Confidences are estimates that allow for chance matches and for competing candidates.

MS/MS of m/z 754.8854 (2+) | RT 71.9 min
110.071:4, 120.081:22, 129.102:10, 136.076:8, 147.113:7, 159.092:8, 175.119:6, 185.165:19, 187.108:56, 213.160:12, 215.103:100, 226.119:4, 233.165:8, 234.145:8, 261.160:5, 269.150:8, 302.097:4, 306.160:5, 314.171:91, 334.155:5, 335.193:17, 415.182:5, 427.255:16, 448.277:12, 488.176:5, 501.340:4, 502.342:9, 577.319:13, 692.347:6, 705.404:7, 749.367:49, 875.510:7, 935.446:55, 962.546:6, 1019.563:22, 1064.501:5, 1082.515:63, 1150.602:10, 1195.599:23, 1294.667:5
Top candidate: DVVIFWGDELTSK
Match probability: 0.99
Lower-ranked matches: none in contention
PTMs: none
Elemental formula: C70H105N15O22
Monoisotopic mass: 1507.7559 Da
Matched intensity: 87%
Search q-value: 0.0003
Observed mass: 1507.756 Da
Labelled peaks:
b2	215.103
b3	314.171
y9	1082.515
a2	187.108
y8	935.446
y7	749.367
y10	1195.599
F immonium	120.081
int(VI-CO)	185.165
y3	335.193
b4	427.255
y5	577.319
int(VI)	213.160
y4	448.277
y1-H2O	129.102
W immonium	159.092
int(IF-CO)	233.165
y2	234.145
y1	147.113
y6	692.347
int(FW)	334.155
int(IF)	261.160
int(FW-CO)	306.160
y11	1294.667
int(GDEL)	415.182
int(WGDE)	488.176
y9-H2O	1064.501
int(GDE)	302.097

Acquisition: Protein cleavage by trypsin. Run on Orbitrap Exploris 480, fragmented with HCD.